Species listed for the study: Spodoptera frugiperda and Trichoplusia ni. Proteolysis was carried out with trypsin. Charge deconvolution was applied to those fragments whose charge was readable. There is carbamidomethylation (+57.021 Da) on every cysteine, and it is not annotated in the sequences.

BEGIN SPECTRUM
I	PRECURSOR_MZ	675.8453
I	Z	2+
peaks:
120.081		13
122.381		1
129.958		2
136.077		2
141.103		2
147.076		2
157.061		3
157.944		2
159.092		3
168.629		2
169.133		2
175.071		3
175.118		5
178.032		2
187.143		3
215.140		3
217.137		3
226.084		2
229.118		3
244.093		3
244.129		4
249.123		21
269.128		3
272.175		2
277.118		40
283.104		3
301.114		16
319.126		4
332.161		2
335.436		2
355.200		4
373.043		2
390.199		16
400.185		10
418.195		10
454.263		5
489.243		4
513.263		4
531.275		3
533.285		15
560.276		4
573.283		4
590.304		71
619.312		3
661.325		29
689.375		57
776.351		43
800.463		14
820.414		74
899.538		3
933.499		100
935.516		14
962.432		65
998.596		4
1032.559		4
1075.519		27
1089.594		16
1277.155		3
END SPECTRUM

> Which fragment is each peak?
[(175.118, "y1+ +R"), (533.285, "y4+ +PNF"), (590.304, "y5+ +G"), (689.375, "y6+ +V"), (820.414, "y7+ +M"), (933.499, "y8+ +L"), (1032.559, "y9+ +V"), (1089.594, "y10+ +G"), (175.071, "b2+ +SS"), (319.126, "b4+ +SG"), (418.195, "b5+ +V"), (531.275, "b6+ +L"), (573.283, "y5-NH3+"), (157.061, "b2-H2O+"), (244.093, "b3-H2O+"), (301.114, "b4-H2O+"), (400.185, "b5-H2O+"), (513.263, "b6-H2O+"), (147.076, "a2+"), (390.199, "a5+"), (244.129, "internal SGV"), (120.081, "immonium F")]

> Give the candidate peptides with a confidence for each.
SSSGVLMVGPNFR, probability 0.99

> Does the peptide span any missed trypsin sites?
None.

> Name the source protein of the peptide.
non-specific serine/threonine protein kinase (SFRICE_016819, A0A2H1V0Z5, Spodoptera frugiperda), residues 45 to 57; it is shared, with other genes numbering 2.

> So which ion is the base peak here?
m/z 933.499 is due to y8+, that is, the last 8 residues (LMVGPNFR), charge 1+.